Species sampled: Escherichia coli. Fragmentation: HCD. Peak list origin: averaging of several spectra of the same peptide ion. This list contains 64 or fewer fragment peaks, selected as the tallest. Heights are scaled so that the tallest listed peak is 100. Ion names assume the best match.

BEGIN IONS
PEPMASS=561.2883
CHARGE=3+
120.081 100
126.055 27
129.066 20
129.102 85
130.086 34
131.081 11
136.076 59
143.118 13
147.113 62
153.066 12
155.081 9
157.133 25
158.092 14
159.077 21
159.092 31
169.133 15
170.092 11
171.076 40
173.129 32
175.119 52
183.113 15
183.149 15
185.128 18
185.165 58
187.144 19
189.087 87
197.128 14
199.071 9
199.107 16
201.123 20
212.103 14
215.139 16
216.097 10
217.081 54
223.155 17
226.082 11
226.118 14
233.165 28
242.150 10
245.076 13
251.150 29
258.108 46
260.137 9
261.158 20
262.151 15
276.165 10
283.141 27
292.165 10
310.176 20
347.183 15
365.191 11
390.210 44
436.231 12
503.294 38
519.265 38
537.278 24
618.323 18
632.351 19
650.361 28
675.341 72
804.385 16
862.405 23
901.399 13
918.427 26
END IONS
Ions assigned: 175.119 is y1 +R, 276.165 is y2 +T, 390.210 is y3 +N, 503.294 is y4 +I, 618.323 is y5 +D, 675.341 is y6 +G, 804.385 is y7 +E, 251.150 is b2 +HL, 365.191 is b3 +N, 436.231 is b4 +A, 537.278 is b5 +T, 650.361 is b6 +I, 158.092 is y1-NH3, 901.399 is y8-H2O, 347.183 is b3-H2O, 519.265 is b5-H2O, 260.137 is b5-H2O^2, 632.351 is b6-H2O, 223.155 is a2
Candidate: HLNATIIN(deam)EGDINTR
Match probability: 99%
Other contenders: none found
Monoisotopic mass: 1680.8431 Da; Matched intensity: 28%; From protein: Phosphate acetyltransferase (pta, P0A9M8); Organism: Escherichia coli; Order taken from the database: H1-L2, I7-N8